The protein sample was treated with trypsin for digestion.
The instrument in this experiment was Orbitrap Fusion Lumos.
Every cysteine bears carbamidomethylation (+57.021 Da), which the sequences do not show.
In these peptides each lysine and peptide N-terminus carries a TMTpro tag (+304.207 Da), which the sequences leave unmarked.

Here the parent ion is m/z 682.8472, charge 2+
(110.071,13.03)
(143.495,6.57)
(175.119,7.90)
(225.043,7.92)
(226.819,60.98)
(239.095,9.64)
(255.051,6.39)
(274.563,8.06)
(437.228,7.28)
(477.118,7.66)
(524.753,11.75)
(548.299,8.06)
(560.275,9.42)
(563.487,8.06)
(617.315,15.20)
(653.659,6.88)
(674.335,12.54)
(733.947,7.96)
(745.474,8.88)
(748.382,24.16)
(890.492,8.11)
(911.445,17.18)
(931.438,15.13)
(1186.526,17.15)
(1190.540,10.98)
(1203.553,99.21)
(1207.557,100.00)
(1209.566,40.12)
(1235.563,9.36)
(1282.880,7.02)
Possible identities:
1. ENAEYHAAR [confident, 99%]
Mods: only the fixed ones
Molecular formula: C52[13C]7H90N16[15N]2O19
Theoretical neutral mass: 1363.6805 Da
Precursor error: -0.5 ppm
Cleavages seen: 7 of 8
Measured neutral mass: 1363.680 Da
Residues whose order the peaks leave open: A3-E4
Interpreted peaks: b4 (748.382), b5 (911.445), y5 (617.315), y8 (931.438), H immonium (110.071), precursor-NH3 2+ (674.335), b6 2+ (524.753), b7 2+ (560.275), b2 (548.299), y1 (175.119), y4-NH3 (437.228)